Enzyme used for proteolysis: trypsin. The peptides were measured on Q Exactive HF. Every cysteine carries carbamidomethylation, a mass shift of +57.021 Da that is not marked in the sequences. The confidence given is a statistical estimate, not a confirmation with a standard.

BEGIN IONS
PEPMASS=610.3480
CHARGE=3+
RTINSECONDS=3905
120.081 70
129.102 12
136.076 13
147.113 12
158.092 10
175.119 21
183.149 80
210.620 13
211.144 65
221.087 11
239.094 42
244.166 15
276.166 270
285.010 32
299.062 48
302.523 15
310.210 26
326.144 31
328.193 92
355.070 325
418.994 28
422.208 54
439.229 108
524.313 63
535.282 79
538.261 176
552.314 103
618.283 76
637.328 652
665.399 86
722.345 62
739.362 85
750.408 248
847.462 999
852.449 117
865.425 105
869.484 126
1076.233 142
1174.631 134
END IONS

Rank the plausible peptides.
LPNNLLFGLPIVFDTR
Estimated confidence: 0.99

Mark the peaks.
imm F = 120.081, y1-NH3 = 158.092, y1 = 175.119, a2 = 183.149, b2 = 211.144, y2 = 276.166, internal PIV = 310.210, internal PNN = 326.144, b4-NH3 = 422.208, b4 = 439.229, b5-NH3 = 535.282, y4 = 538.261, b5 = 552.314, y5 = 637.328, b6 = 665.399, y6 = 750.408, y7 = 847.462, b8-NH3 = 852.449, b8 = 869.484

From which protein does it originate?
sulfate adenylyltransferase (PPAR00522_LOCUS21808, A0A7S0VKW8, Polytomella parva), residues 110 to 125.

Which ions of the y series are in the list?
y1, y2, y4, y5, y6 and y7.

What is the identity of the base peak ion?
It is y7 at m/z 847.462: the last 7 residues (PIVFDTR), charge 1+.